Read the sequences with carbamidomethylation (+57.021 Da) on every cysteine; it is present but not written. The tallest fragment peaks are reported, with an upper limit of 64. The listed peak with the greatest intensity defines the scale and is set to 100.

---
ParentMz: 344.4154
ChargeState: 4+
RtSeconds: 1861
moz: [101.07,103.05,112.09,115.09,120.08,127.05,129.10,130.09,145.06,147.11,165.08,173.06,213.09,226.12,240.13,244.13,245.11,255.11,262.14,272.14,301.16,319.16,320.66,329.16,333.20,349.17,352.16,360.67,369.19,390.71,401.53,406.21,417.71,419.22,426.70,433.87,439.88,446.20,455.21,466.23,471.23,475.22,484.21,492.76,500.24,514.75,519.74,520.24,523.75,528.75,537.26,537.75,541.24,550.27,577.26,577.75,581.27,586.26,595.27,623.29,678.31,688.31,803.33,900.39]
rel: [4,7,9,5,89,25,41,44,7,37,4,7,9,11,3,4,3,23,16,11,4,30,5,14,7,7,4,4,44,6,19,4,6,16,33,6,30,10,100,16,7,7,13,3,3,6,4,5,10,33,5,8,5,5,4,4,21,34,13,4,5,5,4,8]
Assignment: GDRPDRPDFGDK [99%]
Calculated monoisotopic mass: 1373.6324 Da
Precursor mass error: +0.1 ppm
Intensity explained: 71%
Backbone bonds with an ion: 10 of 11
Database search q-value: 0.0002
Protein: Outer membrane protein beta-barrel domain-containing protein (PBR_1803, D8DUQ2)
Protein positions: 857-868
Taxon: Segatella baroniae
Order taken from the database: P7-D8
Labelled peaks: imm(R-NH3) at 112.09, imm(F) at 120.08, y1-H2O+ at 129.10, y1-NH3+ at 130.09, a2+ at 145.06, y1+ at 147.11, b3++ at 165.08, b2+ at 173.06, internal PD at 213.09, y2-H2O+ at 244.13, y2-NH3+ at 245.11, y2+ at 262.14, internal DR at 272.14, y3+ at 319.16, b3+ at 329.16, b6++ at 349.17, internal DRP at 369.19, y10+++ at 401.53, y7++ at 417.71, y11+++ at 439.88, b8-H2O++ at 446.20, b8++ at 455.21, y4+ at 466.23, y8++ at 475.22, internal DRPD at 484.21, y9-H2O++ at 514.75, b9-H2O++ at 519.74, b9-NH3++ at 520.24, y9++ at 523.75, b9++ at 528.75, b5+ at 541.24, internal PDRPD at 581.27, y6+ at 678.31

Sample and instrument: The origin of the sample is Segatella baroniae B14. Sample details: strain: B14; material: cells; medium: M2-B. Peptides were generated by digestion with trypsin. Instrument used: Q Exactive HF. Fragmentation used: HCD.